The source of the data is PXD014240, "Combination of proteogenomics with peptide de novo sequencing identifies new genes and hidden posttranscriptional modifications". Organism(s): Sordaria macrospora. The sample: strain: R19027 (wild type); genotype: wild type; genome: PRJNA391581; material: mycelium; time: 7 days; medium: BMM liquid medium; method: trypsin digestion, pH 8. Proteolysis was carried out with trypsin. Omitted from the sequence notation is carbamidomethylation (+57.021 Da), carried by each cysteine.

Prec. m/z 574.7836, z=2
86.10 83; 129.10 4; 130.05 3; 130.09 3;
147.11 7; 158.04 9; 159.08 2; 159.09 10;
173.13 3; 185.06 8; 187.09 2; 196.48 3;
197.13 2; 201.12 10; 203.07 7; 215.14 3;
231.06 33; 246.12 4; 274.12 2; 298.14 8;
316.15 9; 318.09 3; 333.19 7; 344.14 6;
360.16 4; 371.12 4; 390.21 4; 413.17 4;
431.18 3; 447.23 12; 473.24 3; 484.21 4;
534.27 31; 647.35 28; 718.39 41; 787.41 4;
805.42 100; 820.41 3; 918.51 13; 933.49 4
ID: N(+0.98)DISALSGGWK (very strong, 98%)
Mods: deamidation on N1; Formula: C50H77N13O18; Monoisotopic mass: 1147.5510 Da; Precursor error: +1.5 ppm; From protein: Elongation factor 3 (SMACR_03040, A0A8S8ZNZ7); Protein positions: 551-561; Organism: Sordaria macrospora; Order taken from the database: N1-D2
Explained peaks: 86.10 -> imm L/I, 129.10 -> y1-H2O, 130.09 -> y1-NH3, 147.11 -> y1, 159.08 -> internal-SA, 159.09 -> imm W, 173.13 -> internal-IS-CO, 201.12 -> internal-IS, 203.07 -> a2, 231.06 -> b2, 316.15 -> a3, 333.19 -> y2, 344.14 -> b3, 390.21 -> y3, 413.17 -> b4-H2O, 431.18 -> b4, 447.23 -> y4, 484.21 -> b5-H2O, 534.27 -> y5, 647.35 -> y6, 718.39 -> y7, 787.41 -> y8-H2O, 805.42 -> y8, 918.51 -> y9